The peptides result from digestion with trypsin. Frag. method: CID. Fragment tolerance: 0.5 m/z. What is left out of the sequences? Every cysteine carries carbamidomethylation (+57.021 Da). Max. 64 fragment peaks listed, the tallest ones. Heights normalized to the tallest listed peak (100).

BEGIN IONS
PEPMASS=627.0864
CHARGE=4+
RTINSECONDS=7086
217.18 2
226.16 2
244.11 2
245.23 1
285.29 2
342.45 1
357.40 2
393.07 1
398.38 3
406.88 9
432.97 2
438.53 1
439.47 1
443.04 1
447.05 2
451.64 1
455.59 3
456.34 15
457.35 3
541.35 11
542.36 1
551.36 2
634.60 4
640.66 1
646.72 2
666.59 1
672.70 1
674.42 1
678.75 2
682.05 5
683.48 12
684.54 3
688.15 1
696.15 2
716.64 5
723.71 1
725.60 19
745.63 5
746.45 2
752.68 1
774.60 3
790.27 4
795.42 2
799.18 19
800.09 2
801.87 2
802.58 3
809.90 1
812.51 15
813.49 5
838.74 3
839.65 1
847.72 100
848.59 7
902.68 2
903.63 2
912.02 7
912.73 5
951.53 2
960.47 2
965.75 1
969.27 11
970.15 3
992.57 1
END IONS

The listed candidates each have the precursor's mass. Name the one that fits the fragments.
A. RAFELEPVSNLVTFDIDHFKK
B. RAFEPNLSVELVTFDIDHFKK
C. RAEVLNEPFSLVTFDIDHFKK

Select C (RAEVLNEPFSLVTFDIDHFKK).

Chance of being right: 99%
Assignments:
y7	902.68
y11++	682.05
y12++	725.60
y13++	799.18
y14++	847.72
y15++	912.02
y16++	969.27
b3	357.40
b4	456.34
b6	683.48
b7	812.51
b7++	406.88
b14++	802.58
b5-H2O	551.36
b7-NH3	795.42
y4-H2O or a5	541.35
b4 isotope	457.35
b6 isotope	684.54
b7 isotope	813.49